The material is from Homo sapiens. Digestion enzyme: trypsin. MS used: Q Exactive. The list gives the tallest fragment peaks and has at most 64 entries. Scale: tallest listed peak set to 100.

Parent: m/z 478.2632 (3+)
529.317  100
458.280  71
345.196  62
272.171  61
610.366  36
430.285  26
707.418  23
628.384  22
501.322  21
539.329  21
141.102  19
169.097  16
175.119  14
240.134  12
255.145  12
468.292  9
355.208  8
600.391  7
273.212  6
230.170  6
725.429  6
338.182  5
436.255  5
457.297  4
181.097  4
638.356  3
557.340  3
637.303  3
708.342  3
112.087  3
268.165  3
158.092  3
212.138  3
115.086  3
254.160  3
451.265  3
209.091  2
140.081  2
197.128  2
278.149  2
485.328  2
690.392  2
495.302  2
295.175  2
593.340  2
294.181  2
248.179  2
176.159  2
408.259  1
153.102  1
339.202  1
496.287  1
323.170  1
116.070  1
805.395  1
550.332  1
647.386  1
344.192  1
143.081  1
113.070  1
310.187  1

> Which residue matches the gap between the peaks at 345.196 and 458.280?
A gap of 113.084 fits leucine or isoleucine (L/I), residue mass 113.084.

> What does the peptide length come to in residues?
11 residues in total.

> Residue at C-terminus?
R = arginine.

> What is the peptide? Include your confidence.
[TMT6plex]-DLAVPAALT[Phospho]PR
Est. probability: 99%

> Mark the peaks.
{"y1": 175.12, "y2": 272.17, "y5": 637.30, "y6": 708.34, "y7": 805.40, "b1": 345.20, "b2": 458.28, "b3": 529.32, "b4": 628.38, "y1-NH3": 158.09, "y2-H2O": 254.16, "y2-NH3": 255.15, "y3-H3PO4": 355.21, "y4-H3PO4": 468.29, "y5-H3PO4": 539.33, "a2": 430.29, "a3": 501.32, "a4": 600.39, "AA-CO internal": 115.09, "PA-CO internal": 141.10, "AA internal": 143.08, "PA internal": 169.10, "VP internal": 197.13, "PAA internal": 240.13, "AVP internal": 268.17, "AVPA internal": 339.20, "imm. R-NH3": 112.09, "tag ion": 230.17}

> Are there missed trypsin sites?
No.